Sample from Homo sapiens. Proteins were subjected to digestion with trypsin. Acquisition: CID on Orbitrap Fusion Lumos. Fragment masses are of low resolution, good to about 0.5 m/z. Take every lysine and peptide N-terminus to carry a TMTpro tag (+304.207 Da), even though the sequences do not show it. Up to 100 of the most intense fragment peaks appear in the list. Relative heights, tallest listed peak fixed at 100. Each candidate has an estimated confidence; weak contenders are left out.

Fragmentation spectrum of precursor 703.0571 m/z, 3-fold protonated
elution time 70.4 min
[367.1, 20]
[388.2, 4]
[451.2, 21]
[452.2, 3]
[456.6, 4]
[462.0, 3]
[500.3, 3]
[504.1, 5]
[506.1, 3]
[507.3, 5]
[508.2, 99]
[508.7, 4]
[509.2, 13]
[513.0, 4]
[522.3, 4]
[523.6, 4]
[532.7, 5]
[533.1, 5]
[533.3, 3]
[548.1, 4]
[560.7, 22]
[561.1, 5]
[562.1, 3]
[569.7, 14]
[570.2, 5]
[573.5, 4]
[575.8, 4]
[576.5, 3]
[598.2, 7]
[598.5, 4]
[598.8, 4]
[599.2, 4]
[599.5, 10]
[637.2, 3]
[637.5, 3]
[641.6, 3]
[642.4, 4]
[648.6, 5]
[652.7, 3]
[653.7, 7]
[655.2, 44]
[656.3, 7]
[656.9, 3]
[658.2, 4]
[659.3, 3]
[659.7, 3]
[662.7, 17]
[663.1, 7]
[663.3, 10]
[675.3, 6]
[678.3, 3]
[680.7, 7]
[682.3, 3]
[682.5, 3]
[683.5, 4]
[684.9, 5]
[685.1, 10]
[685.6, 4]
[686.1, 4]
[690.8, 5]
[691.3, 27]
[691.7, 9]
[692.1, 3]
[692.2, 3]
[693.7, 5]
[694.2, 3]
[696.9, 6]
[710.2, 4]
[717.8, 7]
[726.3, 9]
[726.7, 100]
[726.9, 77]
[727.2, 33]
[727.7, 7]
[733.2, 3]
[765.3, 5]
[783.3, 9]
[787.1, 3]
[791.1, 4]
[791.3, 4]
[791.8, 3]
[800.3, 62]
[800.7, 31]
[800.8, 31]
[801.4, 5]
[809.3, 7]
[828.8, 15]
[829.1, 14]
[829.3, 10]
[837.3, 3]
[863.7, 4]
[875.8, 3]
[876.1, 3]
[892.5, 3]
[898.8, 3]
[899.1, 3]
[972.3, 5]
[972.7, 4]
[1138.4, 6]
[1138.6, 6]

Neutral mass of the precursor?
2106.149 Da [(m/z − 1.00728) × 3].

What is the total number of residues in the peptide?
Peptide length = 14 residues.

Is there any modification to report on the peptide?
Negative.

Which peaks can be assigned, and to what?
451.2 (y1); 452.2 (y1 isotope); 508.2 (y2); 560.7 (b7-H2O 2+); 569.7 (b7 2+); 655.2 (y3); 656.3 (y3 isotope); 662.7 (b9 2+); 691.3 (b10 2+); 710.2 (b3); 726.3 (y4); 726.7 (b11 2+); 783.3 (y5); 800.3 (b12 2+); 809.3 (b4); 828.8 (b13 2+); 1138.6 (b7)

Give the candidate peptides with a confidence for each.
* YEIVDTLGEGAFGK	99%

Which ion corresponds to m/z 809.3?
m/z 809.3: b4, the first 4 residues (YEIV), charge 1+.

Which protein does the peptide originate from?
Dual specificity protein kinase CLK1 (CLK1, P49759), residues 161 to 174 (shared; other genes: 1).